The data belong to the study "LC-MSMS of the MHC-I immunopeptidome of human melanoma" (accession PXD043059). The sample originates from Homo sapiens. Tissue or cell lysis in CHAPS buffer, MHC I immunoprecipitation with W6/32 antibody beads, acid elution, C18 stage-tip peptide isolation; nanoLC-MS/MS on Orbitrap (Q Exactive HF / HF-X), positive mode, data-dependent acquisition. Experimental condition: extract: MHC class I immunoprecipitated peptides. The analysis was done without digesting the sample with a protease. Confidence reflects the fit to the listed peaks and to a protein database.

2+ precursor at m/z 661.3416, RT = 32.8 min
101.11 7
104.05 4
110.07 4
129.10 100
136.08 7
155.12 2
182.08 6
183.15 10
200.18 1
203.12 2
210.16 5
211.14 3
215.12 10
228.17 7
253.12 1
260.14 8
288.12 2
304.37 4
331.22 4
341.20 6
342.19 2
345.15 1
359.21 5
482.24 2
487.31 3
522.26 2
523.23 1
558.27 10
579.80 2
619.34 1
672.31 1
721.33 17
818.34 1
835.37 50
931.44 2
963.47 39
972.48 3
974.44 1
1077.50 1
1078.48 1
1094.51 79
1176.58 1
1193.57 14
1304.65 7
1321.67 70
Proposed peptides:
* KVMKNYGRYY | near certain, 99%
Formula: C61H92N16O15S
Error: +2.9 ppm
Taxon: Homo sapiens
Order taken from the database: G7-R8
Peaks accounted for:
m/z 101.11: a1
m/z 104.05: imm(M)
m/z 136.08: imm(Y)
m/z 182.08: y1
m/z 200.18: a2
m/z 210.16: b2-18
m/z 211.14: b2-17
m/z 228.17: b2
m/z 260.14: internal MK
m/z 331.22: a3
m/z 341.20: b3-18
m/z 342.19: b3-17
m/z 345.15: y2
m/z 359.21: b3
m/z 482.24: y7^2+
m/z 487.31: b4
m/z 558.27: y4
m/z 721.33: y5
m/z 818.34: y6-17
m/z 835.37: y6
m/z 963.47: y7
m/z 1077.50: y8-17
m/z 1094.51: y8
m/z 1193.57: y9
m/z 1321.67: precursor